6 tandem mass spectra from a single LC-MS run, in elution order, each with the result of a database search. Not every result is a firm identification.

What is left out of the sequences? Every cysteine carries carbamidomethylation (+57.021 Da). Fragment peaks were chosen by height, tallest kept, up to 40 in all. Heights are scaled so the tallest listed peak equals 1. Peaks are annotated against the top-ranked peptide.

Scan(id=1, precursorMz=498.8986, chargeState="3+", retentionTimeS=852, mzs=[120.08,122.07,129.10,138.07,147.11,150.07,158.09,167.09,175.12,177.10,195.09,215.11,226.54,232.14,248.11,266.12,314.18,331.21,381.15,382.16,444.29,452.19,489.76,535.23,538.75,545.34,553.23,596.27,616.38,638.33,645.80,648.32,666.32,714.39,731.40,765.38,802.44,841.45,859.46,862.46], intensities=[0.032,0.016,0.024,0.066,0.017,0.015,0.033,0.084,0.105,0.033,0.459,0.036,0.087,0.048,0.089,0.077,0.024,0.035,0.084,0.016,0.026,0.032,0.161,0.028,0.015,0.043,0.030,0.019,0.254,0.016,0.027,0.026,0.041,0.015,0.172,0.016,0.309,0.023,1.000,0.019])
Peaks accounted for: y1 (175.12), y8++ (538.75), y9++ (596.27), y10++ (645.80), y1-NH3 (158.09), a2 (177.10), imm(F) (120.08)
Top hit: GFVDDDEEREKR (prob. 90%)
Precursor mass error: -0.5 ppm
Neutral mass: 1493.674 Da
Likely co-fragmented peptide: HGADATIVGR, charge 2, m/z 498.76; its peaks: b2 (195.09), y2 (232.14), b3 (266.12), y3 (331.21), b4 (381.15), y4 (444.29), b5 (452.19), y5 (545.34), b6 (553.23), y6 (616.38), b7 (666.32), y7 (731.40), y8 (802.44), y9 (859.46)

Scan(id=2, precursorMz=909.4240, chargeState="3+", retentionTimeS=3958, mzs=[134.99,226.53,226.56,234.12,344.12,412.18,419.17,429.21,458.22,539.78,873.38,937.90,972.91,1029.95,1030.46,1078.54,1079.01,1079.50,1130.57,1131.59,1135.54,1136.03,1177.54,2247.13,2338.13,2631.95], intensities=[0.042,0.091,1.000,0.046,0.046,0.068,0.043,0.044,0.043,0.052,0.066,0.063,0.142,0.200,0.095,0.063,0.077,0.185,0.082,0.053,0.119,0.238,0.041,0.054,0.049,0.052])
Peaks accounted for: y9 (1078.54), y9++ (539.78), y16++ (972.91), y18++ (1079.01), y19++ (1135.54), b4 (344.12)
Top hit: GGDNILVLAECYNNDGTPNRTNYR (prob. 60%)
Neutral mass: 2725.250 Da

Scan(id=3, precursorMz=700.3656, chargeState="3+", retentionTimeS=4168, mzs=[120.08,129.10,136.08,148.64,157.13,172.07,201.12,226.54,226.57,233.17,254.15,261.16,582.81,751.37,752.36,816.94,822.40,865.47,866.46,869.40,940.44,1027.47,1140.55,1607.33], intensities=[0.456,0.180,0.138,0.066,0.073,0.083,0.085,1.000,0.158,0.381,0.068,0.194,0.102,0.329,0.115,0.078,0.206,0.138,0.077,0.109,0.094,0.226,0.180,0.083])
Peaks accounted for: y7 (751.37), y8 (822.40), b2 (261.16), b10++ (582.81), y1-H2O (129.10), a2 (233.17), imm(F) (120.08)
Top hit: FLSKEQFVNAIAPASDFSK (prob. 60%)
Neutral mass: 2098.075 Da

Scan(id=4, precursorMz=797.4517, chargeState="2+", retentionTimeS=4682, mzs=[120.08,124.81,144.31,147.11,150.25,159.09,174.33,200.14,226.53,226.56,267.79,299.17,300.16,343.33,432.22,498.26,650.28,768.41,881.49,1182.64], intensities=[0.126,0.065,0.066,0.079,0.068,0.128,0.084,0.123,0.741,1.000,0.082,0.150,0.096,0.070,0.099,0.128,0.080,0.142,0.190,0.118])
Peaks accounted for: y4 (498.26), y7 (768.41), y8 (881.49), y11 (1182.64), b3 (299.17), a2 (200.14)
Top hit: NLALSTIIGVNPPER (prob. 90%)
Precursor mass error: +0.2 ppm
Neutral mass: 1592.889 Da

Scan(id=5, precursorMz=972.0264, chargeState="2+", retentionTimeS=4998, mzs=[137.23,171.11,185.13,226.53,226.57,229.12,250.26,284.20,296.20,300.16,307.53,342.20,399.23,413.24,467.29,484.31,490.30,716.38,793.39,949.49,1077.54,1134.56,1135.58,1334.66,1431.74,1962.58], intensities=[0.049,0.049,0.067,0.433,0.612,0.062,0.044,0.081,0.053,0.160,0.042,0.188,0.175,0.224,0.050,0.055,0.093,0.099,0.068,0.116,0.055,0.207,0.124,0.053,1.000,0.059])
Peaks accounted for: y4 (490.30), y7 (793.39), y9 (949.49), y11 (1077.54), y12 (1134.56), y15 (1431.74), y15++ (716.38), b2 (229.12), b3 (342.20), b4 (413.24), internal AV (171.11), internal LA (185.13), internal LAV (284.20), internal DLA (300.16)
Top hit: LDLAVPSLGGAGVSTDTLTR (prob. 90%)
Precursor mass error: +0.6 ppm
Neutral mass: 1942.038 Da

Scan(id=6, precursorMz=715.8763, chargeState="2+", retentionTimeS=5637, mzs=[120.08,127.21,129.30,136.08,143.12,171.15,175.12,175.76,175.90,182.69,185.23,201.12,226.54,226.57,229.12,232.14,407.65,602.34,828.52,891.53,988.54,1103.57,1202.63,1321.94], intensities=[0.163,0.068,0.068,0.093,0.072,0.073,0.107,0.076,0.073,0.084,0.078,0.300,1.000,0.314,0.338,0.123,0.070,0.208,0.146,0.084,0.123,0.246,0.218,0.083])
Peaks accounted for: y1 (175.12), y2 (232.14), y5 (602.34), y7 (828.52), y8 (988.54), y9 (1103.57), y10 (1202.63), b2 (229.12), a2 (201.12)
Top hit: VEVDCLLWAIGR (prob. 99%)
Precursor mass error: -0.5 ppm
Neutral mass: 1429.738 Da

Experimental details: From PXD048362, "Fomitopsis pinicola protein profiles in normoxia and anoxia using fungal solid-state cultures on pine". Biological source: Fomitopsis pinicola. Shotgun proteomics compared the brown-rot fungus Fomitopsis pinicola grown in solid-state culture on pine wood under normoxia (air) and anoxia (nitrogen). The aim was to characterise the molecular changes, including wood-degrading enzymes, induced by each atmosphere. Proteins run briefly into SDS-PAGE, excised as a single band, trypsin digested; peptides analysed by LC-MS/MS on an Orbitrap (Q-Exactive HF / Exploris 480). For digestion, trypsin was used. The instrument used was Orbitrap Exploris 480.